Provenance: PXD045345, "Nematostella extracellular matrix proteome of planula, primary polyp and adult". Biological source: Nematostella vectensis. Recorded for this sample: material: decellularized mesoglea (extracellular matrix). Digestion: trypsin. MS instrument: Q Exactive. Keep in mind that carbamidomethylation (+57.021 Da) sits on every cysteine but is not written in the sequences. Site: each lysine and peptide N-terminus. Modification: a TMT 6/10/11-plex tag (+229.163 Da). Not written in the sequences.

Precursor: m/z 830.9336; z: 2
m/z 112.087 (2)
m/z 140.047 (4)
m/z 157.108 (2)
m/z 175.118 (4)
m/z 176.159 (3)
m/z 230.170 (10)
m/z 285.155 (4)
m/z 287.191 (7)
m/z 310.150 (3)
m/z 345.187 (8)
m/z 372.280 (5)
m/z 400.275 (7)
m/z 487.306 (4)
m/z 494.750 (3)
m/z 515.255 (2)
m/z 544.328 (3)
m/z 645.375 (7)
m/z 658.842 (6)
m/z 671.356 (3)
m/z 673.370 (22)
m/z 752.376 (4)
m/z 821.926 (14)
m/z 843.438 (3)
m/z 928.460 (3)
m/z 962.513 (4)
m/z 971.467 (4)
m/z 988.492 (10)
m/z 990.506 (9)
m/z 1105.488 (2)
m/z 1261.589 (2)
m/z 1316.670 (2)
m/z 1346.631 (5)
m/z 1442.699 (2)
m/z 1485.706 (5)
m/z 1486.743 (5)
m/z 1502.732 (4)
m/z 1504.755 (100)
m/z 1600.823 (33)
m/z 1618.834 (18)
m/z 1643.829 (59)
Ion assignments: 175.118 = y1+ +R, 345.187 = y3+ +P[+15.9949]G, 671.356 = y6+ +P[+15.9949]GR, 988.492 = y9+ +P[+15.9949]GF, 494.750 = y9++, 1261.589 = y12+ +SGE, 287.191 = b1+ +G, 400.275 = b2+ +L, 487.306 = b3+ +S, 544.328 = b4+ +G, 673.370 = b5+ +E, 843.438 = b7+ +P[+15.9949]G, 990.506 = b8+ +F, 1316.670 = b11+ +P[+15.9949]GR, 658.842 = b11++, 1486.743 = b13+ +P[+15.9949]G, 157.108 = y1-H2O+, 971.467 = y9-NH3+, 372.280 = a2+, 645.375 = a5+, 962.513 = a8+, 821.926 = precursor-H2O++, 112.087 = immonium R-NH3, 230.170 = tag ion
Call: GLSGEP[+15.9949]GFP[+15.9949]GRP[+15.9949]GR (prob. 75%) or another sequence or form (prob. 25%)
Measured neutral mass: 1659.853 Da